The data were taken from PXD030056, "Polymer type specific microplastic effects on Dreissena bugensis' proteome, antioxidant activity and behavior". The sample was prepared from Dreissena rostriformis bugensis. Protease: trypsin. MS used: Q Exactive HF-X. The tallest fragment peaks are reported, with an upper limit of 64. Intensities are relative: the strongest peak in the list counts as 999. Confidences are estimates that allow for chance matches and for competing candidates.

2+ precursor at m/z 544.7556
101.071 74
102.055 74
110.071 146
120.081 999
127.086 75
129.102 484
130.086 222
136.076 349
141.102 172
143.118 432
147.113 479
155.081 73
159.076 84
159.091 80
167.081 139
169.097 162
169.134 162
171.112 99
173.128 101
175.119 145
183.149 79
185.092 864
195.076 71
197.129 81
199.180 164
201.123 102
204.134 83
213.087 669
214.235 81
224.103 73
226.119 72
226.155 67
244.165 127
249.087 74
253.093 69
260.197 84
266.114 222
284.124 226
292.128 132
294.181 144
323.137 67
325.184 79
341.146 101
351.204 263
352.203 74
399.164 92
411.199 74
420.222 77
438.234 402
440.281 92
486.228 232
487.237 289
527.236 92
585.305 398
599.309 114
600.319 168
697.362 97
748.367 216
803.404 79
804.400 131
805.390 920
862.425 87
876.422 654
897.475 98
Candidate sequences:
1. DPAGYFSGFK	99%
Formula: C52H69N11O15
Theoretical neutral mass: 1087.4975 Da
Mass error: -0.7 ppm
Matched intensity: 67%
Bonds covered: 9 of 9
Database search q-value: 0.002
Observed mass: 1087.497 Da
Cleavage: one end was not made by the enzyme
Order not shown by the fragments: none
Annotation:
immonium F	120.081
y1-H2O	129.102
y1-NH3	130.086
immonium Y	136.076
internal-PA-CO	141.102
y1	147.113
internal-PA	169.097
a2	185.092
b2-H2O	195.076
b2	213.087
internal-PAG	226.119
b3-H2O	266.114
b3	284.124
internal-AGY	292.128
y2	294.181
b4-H2O	323.137
b4	341.146
y3	351.204
y4-H2O	420.222
y4	438.234
y9++	487.237
y5	585.305
y6	748.367
y7	805.390
y8	876.422